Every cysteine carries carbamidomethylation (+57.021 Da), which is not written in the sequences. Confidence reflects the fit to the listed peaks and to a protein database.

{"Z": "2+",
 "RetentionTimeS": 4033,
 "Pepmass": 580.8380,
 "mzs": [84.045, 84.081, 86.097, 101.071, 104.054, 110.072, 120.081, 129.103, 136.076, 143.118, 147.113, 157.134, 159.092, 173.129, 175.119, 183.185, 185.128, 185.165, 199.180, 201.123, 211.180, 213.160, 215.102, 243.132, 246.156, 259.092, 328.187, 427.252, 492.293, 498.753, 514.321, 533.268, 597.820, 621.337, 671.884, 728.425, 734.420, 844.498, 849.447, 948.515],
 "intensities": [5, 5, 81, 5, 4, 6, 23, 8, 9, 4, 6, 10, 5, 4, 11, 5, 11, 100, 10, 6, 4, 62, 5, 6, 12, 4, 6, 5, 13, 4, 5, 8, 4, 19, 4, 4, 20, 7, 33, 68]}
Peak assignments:
175.119 → y1
492.293 → y4
621.337 → y5
734.420 → y6
849.447 → y7
948.515 → y8
213.160 → b2
427.252 → b4
185.165 → a2
215.102 → int. VD
243.132 → int. IE
328.187 → int. IVD
84.045 → imm(E-H2O)
86.097 → imm(L/I)
120.081 → imm(F)
Leading candidate: VIVDIEAVFR (0.99)
Molecular formula: C54H89N13O15; Precursor error: +1.2 ppm; Matched intensity: 75%; Bond coverage: 6 of 9; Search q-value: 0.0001; Measured neutral mass: 1159.661 Da; Residues whose order the peaks leave open: V1-I2, A7-F9

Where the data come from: The sample was sourced from Psylliodes chrysocephalus. Digested with trypsin. These are HCD spectra acquired on Q Exactive.